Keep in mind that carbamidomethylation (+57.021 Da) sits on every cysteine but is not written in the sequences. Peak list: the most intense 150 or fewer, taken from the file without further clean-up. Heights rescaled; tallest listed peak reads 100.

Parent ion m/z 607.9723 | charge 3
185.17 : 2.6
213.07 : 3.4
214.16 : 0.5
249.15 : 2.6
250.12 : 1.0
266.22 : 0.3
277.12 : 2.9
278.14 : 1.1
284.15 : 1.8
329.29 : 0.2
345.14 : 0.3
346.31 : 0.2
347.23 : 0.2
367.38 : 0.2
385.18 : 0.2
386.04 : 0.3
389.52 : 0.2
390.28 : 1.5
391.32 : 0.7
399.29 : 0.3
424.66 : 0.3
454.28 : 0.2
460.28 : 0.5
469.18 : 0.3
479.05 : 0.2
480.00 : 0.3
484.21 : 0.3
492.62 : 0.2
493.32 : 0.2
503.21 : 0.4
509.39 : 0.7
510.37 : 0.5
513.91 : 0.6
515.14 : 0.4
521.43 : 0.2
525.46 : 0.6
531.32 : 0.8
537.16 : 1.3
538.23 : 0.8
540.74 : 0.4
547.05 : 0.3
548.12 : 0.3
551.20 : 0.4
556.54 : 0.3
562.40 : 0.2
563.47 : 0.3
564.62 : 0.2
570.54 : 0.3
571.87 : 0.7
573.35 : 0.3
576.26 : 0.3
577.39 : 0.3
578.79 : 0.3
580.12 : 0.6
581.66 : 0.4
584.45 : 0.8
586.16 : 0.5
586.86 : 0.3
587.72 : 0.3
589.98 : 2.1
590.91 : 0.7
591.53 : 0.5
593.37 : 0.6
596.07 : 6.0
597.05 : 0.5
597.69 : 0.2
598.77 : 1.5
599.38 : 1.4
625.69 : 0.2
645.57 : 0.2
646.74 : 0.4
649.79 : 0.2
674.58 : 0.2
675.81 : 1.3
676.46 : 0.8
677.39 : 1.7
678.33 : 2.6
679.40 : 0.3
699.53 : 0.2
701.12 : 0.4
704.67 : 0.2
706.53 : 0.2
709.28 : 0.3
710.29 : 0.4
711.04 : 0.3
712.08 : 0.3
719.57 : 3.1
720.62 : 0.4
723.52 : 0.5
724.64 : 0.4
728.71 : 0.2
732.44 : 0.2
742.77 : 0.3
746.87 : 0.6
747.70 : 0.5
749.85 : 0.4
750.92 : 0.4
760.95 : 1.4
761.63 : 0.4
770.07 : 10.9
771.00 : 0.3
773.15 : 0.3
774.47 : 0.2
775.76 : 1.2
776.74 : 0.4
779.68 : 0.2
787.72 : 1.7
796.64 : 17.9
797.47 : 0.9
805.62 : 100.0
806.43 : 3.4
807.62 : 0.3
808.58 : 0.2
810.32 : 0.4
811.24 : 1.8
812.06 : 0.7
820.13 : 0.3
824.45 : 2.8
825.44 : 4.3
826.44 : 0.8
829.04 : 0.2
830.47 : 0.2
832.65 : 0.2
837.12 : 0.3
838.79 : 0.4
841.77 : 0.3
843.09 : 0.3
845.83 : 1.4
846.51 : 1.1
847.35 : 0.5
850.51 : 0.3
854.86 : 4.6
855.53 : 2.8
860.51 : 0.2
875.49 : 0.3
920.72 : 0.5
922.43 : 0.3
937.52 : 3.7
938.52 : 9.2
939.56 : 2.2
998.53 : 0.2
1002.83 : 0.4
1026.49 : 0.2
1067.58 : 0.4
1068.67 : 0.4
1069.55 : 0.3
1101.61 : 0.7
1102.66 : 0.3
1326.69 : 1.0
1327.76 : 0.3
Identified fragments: 719.57 is y12++; 805.62 is y14++; 854.86 is y15++; 213.07 is b2; 796.64 is y14-H2O++; 185.17 is a2; 770.07 is y13++ or b14++
Suggested sequence: IVATSFDEIFDGKDHK
Estimated confidence: very likely, 90%
Measured neutral mass: 1820.895 Da | Residues whose order the peaks leave open: A3-T4, S5-K16

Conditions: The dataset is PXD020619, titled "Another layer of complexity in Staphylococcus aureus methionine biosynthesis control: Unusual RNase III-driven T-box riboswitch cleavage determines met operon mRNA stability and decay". The sample originates from Staphylococcus aureus subsp. aureus str. Newman. Recorded for this sample: strain: Newman; material: cells; medium: chemically defined medium without methionine; treatment: methionine addition after methionine deprivation; dose: 10 mM methionine; time: 60 min after methionine addition; method: Orbitrap Elite, label-free. The protease used was trypsin. Fragmentation by CID. Fragments were measured at unit resolution, so match them within 0.5 m/z.